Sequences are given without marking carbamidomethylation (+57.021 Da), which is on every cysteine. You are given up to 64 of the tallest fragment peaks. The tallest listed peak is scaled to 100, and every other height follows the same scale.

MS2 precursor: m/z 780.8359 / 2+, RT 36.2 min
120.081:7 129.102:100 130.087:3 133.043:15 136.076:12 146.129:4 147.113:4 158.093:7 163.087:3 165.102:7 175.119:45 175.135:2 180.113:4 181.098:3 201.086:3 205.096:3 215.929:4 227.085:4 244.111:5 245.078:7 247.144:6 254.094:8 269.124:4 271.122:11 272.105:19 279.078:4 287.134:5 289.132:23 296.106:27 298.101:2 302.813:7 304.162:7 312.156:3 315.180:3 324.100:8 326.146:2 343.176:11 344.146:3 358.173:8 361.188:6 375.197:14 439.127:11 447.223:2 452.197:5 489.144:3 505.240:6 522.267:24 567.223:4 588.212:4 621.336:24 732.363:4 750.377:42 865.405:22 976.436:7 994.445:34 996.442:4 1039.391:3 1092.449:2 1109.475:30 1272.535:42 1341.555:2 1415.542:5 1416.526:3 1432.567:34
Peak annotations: 120.081 -> F immonium, 133.043 -> C(cam) immonium, 136.076 -> Y immonium, 158.093 -> y1-NH3+, 175.119 -> y1+, 201.086 -> internal AE, 245.078 -> internal DE, 247.144 -> internal VF, 271.122 -> b2-H2O+, 272.105 -> b2-NH3+, 287.134 -> y2-NH3+, 289.132 -> b2+, 296.106 -> internal CY-CO, 304.162 -> y2+, 324.100 -> internal CY, 344.146 -> internal DEV, 358.173 -> y3-NH3+, 375.197 -> y3+, 439.127 -> internal CYD, 447.223 -> internal EVFA, 452.197 -> b3+, 489.144 -> internal DEDE, 505.240 -> y4-NH3+, 522.267 -> y4+, 567.223 -> b4+, 621.336 -> y5+, 732.363 -> y6-H2O+, 750.377 -> y6+, 865.405 -> y7+, 976.436 -> y8-H2O+, 994.445 -> y8+, 1092.449 -> y9-NH3+, 1109.475 -> y9+, 1272.535 -> y10+, 1415.542 -> y11-NH3+, 1432.567 -> y11+
Top candidate: KCYDEDEVFAER (prob. 99%)
Mods: only the fixed ones; Precursor mass error: +0.7 ppm; Share of listed intensity explained: 71%; Protein match: Arginine--tRNA ligase (argS, B4ETN5); Protein's organism: Proteus mirabilis

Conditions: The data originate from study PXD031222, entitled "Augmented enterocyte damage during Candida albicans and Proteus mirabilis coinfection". The study covers Candida albicans and Proteus mirabilis HI4320. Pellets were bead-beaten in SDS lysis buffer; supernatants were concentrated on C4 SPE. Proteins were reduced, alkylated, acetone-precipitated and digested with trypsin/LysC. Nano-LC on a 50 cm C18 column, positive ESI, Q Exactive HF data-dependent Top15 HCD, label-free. The sample: strain: HI4320; medium: KBM cell culture medium; treatment: none (unconditioned medium); time: 5 h. The protease here was trypsin. Recorded on Q Exactive HF.